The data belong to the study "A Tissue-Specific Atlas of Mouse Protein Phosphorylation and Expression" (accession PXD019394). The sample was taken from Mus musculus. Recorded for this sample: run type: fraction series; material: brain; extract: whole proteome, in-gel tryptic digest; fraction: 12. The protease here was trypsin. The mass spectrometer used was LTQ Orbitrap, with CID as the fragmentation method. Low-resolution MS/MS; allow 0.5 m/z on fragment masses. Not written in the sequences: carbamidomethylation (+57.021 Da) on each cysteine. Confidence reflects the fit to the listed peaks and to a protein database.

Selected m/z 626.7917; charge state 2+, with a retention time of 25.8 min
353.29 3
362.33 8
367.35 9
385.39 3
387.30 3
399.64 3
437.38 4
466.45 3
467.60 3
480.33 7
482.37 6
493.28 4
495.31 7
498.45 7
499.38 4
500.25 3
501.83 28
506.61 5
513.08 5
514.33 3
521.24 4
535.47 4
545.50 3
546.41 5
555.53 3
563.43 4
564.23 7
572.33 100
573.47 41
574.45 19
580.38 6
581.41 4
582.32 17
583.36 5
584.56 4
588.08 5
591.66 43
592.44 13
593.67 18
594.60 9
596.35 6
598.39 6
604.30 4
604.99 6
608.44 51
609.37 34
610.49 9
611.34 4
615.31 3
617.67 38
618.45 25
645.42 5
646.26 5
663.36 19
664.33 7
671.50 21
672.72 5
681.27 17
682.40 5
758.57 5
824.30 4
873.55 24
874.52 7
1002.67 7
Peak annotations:
m/z 572.33: y(5)
m/z 573.47: y(5) iso1
m/z 617.67: prec-H2O++
m/z 501.83: y(9)++
m/z 873.55: y(8)
m/z 671.50: y(6)
m/z 663.36: b(6)-H2O
m/z 582.32: b(5)
m/z 681.27: b(6)
m/z 362.33: b(3)-H2O
m/z 495.31: b(4)
m/z 564.23: b(5)-H2O
m/z 874.52: y(8) iso1
m/z 1002.67: y(9)
m/z 583.36: b(5) iso1
m/z 682.40: b(6) iso1
m/z 758.57: y(7)
m/z 387.30: y(3)-NH3
Assignment: YSEN(+0.98)SVPATQR
Probability: 99%
Formula: C52H81N15O21
Monoisotopic mass: 1251.5731 Da
Explained intensity: 48%
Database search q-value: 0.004
Source protein: Gene model 561, (NCBI) (Smim26, Q3V460)
Position in protein: 81-91
Order not fixed by the main ion series: Y1-S2, P7-R11